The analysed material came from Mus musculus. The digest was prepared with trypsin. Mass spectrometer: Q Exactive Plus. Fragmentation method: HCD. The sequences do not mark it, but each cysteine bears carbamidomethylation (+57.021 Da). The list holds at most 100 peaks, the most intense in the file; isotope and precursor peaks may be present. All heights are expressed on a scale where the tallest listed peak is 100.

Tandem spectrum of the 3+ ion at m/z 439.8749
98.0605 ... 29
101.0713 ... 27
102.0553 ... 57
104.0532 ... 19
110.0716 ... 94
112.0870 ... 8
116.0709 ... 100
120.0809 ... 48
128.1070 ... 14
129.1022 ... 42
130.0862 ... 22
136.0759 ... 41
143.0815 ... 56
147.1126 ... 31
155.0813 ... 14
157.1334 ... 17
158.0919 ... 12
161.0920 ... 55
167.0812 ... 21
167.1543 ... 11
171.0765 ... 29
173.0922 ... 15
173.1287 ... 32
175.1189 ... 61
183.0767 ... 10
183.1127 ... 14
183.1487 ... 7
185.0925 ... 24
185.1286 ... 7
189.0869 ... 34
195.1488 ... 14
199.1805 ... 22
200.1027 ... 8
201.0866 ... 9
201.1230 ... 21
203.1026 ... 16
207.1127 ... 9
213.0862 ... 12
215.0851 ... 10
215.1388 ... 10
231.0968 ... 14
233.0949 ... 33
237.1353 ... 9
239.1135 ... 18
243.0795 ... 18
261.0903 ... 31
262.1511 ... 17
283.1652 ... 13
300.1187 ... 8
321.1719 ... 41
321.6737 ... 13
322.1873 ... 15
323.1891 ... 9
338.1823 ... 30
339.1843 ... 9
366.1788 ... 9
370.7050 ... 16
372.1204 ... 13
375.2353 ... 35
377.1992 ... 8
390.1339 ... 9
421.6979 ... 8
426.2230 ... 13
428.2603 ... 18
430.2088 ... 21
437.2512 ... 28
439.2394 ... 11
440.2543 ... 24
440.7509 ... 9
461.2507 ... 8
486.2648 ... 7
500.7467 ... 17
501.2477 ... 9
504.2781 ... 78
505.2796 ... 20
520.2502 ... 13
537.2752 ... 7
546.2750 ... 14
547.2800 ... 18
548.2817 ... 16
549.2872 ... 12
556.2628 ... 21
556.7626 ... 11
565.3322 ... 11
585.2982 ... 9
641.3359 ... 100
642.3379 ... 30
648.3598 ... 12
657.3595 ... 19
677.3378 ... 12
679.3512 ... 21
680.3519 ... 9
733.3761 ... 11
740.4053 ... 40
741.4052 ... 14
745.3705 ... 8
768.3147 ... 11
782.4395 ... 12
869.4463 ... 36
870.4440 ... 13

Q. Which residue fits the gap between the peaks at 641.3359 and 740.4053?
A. Subtraction gives 99.0694, which matches the residue mass of valine (V) (99.0684).

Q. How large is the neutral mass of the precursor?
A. Neutral mass = 3 × (m/z − 1.00728) = 1316.603 Da.

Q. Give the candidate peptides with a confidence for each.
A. STEMEVHELSR
Reliability: 99%

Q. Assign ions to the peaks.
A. y1 at 175.1189; y2 at 262.1511; y3 at 375.2353; y4 at 504.2781; y5 at 641.3359; y5^2+ at 321.1719; y6 at 740.4053; y6^2+ at 370.7050; y7 at 869.4463; y8^2+ at 500.7467; b2 at 189.0869; y1-17 at 158.0919; y4-18 at 486.2648; y7-18^2+ at 426.2230; y9-18^2+ at 556.2628; b2-18 at 171.0765; b3-18 at 300.1187; a2 at 161.0920; internal EVH at 366.1788; internal EME-18 at 372.1204; internal EME at 390.1339; immonium E at 102.0553; immonium M at 104.0532; immonium H at 110.0716; immonium R-17 at 112.0870; y5^2+ M+1 at 321.6737; y8^2+ M+1 at 501.2477; y4 M+1 at 505.2796; y9-18^2+ M+1 at 556.7626; y5 M+1 at 642.3379; y6 M+1 at 741.4052; y7 M+1 at 870.4440

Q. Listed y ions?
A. y1, y2, y3, y4, y5, y6, y7 and y8.

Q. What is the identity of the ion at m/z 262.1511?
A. At m/z 262.1511 the ion is y2, which denotes the last 2 residues (SR), charge 1+.

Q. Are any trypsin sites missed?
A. There are none.